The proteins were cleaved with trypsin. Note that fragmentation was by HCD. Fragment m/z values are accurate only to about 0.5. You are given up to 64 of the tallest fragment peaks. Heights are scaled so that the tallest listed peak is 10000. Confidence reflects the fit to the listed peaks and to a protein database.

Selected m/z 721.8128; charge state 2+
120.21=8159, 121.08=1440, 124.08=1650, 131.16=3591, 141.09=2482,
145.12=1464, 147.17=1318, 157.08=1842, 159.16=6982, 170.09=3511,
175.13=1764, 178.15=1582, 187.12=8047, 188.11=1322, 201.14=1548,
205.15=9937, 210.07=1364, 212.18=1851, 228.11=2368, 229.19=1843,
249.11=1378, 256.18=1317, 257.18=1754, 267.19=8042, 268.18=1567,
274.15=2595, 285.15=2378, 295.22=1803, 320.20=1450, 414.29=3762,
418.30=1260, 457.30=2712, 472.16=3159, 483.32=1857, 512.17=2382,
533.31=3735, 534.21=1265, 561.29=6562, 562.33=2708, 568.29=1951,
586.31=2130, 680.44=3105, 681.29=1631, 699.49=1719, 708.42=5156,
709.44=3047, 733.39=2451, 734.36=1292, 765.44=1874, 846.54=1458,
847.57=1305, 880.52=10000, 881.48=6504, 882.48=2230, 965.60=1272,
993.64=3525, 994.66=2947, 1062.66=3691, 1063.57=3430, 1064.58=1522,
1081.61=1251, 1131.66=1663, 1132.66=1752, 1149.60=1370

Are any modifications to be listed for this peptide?
No, none to report.

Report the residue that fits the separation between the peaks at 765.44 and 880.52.
The gap amounts to 115.08; the matching residue is aspartate (D) at residue mass 115.03.

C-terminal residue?
Alanine, written A.

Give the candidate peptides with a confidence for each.
FFEHFGDLSSADA - firm, 99%

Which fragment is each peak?
y2 = 205.15 | y9 = 882.48 | b2 = 295.22 | b4 = 561.29 | b5 = 708.42 | b6 = 765.44 | b7 = 880.52 | b8 = 993.64 | y2-H2O = 187.12 | b10-H2O = 1149.60 | a2 = 267.19 | a4 = 533.31 | a5 = 680.44 | b4 M+1 = 562.33 | b5 M+1 = 709.44 | b7 M+1 = 881.48

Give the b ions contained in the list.
b2, b4, b5, b6, b7 and b8.